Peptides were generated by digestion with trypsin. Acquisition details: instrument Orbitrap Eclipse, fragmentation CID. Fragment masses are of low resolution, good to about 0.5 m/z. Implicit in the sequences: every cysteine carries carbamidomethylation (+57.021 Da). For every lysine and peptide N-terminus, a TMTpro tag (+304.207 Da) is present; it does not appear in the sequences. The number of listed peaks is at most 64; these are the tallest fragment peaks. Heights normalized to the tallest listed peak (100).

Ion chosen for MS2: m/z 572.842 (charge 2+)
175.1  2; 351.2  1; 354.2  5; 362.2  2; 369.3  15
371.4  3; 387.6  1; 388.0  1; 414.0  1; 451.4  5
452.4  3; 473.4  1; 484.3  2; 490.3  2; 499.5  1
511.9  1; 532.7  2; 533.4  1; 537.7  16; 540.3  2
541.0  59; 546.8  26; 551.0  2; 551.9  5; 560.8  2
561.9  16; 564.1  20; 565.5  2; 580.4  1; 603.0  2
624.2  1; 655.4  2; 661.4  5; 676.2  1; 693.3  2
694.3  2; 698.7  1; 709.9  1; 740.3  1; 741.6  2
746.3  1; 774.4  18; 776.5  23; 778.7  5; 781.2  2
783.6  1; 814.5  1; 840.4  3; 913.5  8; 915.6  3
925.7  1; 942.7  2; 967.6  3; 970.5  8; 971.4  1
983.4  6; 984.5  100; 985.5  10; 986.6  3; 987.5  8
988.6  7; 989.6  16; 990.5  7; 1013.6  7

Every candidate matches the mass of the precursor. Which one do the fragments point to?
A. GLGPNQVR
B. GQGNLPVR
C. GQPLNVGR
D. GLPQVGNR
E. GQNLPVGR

Candidate B. The counts of b and y ions that match are 5 for A, 11 for B, 8 for C, 4 for D and 9 for E.

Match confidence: high
Ions assigned: 175.1 [y1], 354.2 [y3-17], 371.4 [y3], 564.1 [p-18^2], 661.4 [b4], 774.4 [b5], 970.5 [b7], 971.4 [b7+i]